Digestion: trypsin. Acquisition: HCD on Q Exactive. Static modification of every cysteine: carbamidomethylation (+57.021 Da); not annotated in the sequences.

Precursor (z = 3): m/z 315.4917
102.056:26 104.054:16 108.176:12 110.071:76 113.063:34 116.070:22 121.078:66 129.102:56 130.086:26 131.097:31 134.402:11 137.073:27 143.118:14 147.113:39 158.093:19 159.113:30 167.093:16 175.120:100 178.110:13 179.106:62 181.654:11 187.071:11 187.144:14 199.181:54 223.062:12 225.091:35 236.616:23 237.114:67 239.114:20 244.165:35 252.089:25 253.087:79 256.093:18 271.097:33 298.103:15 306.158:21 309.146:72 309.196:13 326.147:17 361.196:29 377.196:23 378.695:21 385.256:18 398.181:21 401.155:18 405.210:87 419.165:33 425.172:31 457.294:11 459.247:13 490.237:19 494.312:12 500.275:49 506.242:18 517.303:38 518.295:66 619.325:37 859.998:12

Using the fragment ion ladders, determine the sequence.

With a charge of 3+, the precursor at m/z 315.4917 amounts to 943.453 Da as a neutral molecule.

y series read C-terminus first; origin at water plus a proton (19.018):
y1 175.120: +156.102 = R
y2 306.158: +131.038 = M
y3 377.196: +71.038 = A
y4 506.242: +129.046 = E
y5 619.325: +113.083 = L/I
Final y -> MH+: 325.14 = an unread stretch

Partial sequence: (325.14 Da)LEAMR. Leu and Ile weigh the same, so both are written L.

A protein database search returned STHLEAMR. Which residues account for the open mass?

The gap of 325.14 is STH, calculated 325.139.
Whole peptide: calculated 943.455 Da, measured 943.453.

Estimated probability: 0.99
Peak annotations: 102.06 [immonium E]; 104.05 [immonium M]; 110.07 [immonium H]; 158.09 [y(1)-NH3+]; 175.12 [y(1)+]; 306.16 [y(2)+]; 326.15 [b(3)+]; 377.20 [y(3)+]; 378.70 [y(6)++]; 506.24 [y(4)+]; 619.33 [y(5)+]